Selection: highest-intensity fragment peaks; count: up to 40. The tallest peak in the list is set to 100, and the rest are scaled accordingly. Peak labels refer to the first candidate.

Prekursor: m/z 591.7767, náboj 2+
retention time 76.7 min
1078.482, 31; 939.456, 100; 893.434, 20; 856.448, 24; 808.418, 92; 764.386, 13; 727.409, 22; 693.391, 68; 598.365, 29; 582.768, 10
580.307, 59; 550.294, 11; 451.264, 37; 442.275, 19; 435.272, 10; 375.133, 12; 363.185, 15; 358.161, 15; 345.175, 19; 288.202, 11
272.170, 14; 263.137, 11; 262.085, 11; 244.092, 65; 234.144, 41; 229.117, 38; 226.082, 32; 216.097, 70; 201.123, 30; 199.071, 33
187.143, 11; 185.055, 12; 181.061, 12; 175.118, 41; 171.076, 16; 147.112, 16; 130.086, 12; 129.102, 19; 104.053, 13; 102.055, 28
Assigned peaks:
mz,ion
102.055,immonium E
104.053,immonium M
175.118,y1
201.123,int. DI-CO
216.097,a2
226.082,b2-H2O
229.117,int. DI
244.092,b2
288.202,y2
358.161,int. DIE
375.133,b3
451.264,y3
580.307,y4
582.768,parent-H2O++
693.391,y5
808.418,y6
939.456,y7
Matches:
#1 NEMDIEYIR: 99%
Molecular formula: C50H79N13O18S | Explained intensity: 63% | Source protein: Cilia- and flagella-associated protein 61 (CFAP61, Q8NHU2) | Protein positions: 528-536 | Protein's organism: Homo sapiens | Neutral mass: 1181.539 Da

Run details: The sample derives from Homo sapiens. Recorded for this sample: material: ejaculated spermatozoa. Proteins were proteolysed with trypsin. The peptide ions were fragmented by HCD.